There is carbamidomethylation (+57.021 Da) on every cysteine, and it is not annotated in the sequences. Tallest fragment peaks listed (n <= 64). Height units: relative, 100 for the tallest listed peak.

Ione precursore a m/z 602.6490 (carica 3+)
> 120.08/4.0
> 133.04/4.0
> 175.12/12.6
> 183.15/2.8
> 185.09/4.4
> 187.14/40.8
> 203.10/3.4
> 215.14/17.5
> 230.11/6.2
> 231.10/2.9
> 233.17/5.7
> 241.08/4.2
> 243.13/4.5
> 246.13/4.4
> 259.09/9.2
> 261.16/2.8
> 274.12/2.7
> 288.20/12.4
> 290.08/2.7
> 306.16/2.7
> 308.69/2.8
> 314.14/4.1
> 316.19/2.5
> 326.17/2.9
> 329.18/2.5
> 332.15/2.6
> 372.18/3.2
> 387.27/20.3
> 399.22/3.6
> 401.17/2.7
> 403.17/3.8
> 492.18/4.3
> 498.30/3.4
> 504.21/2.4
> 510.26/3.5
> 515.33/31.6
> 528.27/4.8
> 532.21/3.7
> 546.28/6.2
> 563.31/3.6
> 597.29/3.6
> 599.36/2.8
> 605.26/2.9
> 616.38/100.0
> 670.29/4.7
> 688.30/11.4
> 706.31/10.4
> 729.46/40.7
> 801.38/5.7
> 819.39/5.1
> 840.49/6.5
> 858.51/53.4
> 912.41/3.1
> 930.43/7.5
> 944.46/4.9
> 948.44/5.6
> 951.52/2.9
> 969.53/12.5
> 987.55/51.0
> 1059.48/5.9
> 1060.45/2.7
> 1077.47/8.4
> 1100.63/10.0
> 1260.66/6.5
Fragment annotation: 175.12 y1 +R, 288.20 y2 +L, 387.27 y3 +V, 515.33 y4 +Q, 616.38 y5 +T, 308.69 y5++, 729.46 y6 +I, 858.51 y7 +E, 987.55 y8 +E, 1100.63 y9 +I, 1260.66 y10 +C, 215.14 b2 +TL, 316.19 b3 +T, 546.28 b5 +TE, 706.31 b6 +C, 819.39 b7 +I, 948.44 b8 +E, 1077.47 b9 +E, 498.30 y4-NH3, 840.49 y7-H2O, 969.53 y8-H2O, 399.22 b4-H2O, 528.27 b5-H2O, 688.30 b6-H2O, 801.38 b7-H2O, 930.43 b8-H2O, 1059.48 b9-H2O, 187.14 a2, 185.09 internal-TT-H2O, 203.10 internal-TT, 230.11 internal-TQ, 231.10 internal-TE, 241.08 internal-EE-H2O, 243.13 internal-IE, 246.13 internal-CI-CO, 259.09 internal-EE, 274.12 internal-CI, 290.08 internal-EC, 314.14 internal-TTE-H2O, 329.18 internal-TQV, 332.15 internal-TTE, 372.18 internal-IEE, 403.17 internal-ECI, 492.18 internal-TTEC, 504.21 internal-TECI, 532.21 internal-ECIE, 133.04 imm. C(cam)
Possible sequences:
1. TLTTECIEEITQVLR	0.99
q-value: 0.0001
Taxon: Trichoplusia ni

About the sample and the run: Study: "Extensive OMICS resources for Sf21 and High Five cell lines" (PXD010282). Organisms in this study: Spodoptera frugiperda and Trichoplusia ni. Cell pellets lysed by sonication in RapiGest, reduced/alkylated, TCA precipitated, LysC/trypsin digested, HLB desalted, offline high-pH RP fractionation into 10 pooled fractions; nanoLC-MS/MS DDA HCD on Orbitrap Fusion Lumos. Experimental condition: strain: High Five; material: cells; extract: tryptic peptides, high pH reversed-phase prefractionated; method: MaxQuant Andromeda peak list, HCD FTMS. Proteolysis was carried out with trypsin. Fragment peaks have been charge-reduced to 1+ wherever their charge could be determined.